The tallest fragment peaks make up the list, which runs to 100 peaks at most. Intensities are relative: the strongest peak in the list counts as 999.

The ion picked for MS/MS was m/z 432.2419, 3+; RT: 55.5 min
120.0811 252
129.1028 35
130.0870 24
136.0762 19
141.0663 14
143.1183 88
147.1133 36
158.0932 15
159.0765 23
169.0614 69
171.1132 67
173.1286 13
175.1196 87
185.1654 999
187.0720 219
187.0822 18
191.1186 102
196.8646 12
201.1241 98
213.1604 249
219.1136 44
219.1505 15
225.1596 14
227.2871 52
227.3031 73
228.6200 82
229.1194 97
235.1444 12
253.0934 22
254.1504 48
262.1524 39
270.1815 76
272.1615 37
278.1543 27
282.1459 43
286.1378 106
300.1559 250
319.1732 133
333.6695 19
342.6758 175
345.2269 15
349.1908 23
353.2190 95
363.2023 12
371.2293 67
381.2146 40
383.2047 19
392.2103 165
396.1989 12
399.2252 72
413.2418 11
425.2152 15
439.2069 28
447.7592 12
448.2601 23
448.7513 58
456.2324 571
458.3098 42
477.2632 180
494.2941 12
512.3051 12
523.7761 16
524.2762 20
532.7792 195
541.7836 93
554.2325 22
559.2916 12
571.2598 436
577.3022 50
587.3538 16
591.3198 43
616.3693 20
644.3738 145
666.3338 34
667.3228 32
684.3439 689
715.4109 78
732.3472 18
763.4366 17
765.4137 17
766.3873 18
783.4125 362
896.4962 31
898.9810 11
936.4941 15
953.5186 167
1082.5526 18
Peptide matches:
  LVEGLVLDHGSR, about even
  LVEGIVLDHGSR, about even
Fragment annotation (top candidate):
- 143.1183: int GL-CO
- 158.0932: y1-NH3
- 159.0765: int EG-CO
- 169.0614: int EG-H2O
- 171.1132: int GL
- 175.1196: y1
- 185.1654: a2
- 187.0720: int EG
- 201.1241: int VE-CO
- 213.1604: b2
- 228.6200: y4 2+
- 229.1194: int VE
- 253.0934: int DH
- 262.1524: y2
- 270.1815: int GLV
- 282.1459: int EGL-H2O
- 286.1378: int VEG
- 300.1559: int EGL
- 319.1732: y3
- 333.6695: y6-H2O 2+
- 342.6758: y6 2+
- 371.2293: a4
- 381.2146: b4-H2O
- 383.2047: y7-H2O 2+
- 392.2103: y7 2+
- 399.2252: b4
- 439.2069: y4-NH3
- 448.7513: y8 2+
- 456.2324: y4
- 477.2632: y9 2+
- 494.2941: b5-H2O
- 512.3051: b5
- 532.7792: y10-H2O 2+
- 541.7836: y10 2+
- 554.2325: y5-NH3
- 571.2598: y5
- 591.3198: y11 2+
- 666.3338: y6-H2O
- 667.3228: y6-NH3
- 684.3439: y6
- 766.3873: y7-NH3
- 783.4125: y7
- 896.4962: y8
- 936.4941: y9-NH3
- 953.5186: y9
- 1082.5526: y10

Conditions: The sample was prepared from Arabidopsis thaliana. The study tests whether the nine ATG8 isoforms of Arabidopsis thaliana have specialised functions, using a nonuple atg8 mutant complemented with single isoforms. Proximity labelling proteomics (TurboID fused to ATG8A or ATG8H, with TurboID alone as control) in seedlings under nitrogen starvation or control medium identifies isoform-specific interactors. Experimental condition: strain: Col-0; material: seedlings, 7-day-old; extract: streptavidin pull-down of biotinylated proteins, on-bead trypsin digest. The peptides come from proteins digested with trypsin. Instrument and fragmentation method: Orbitrap Exploris 480, HCD.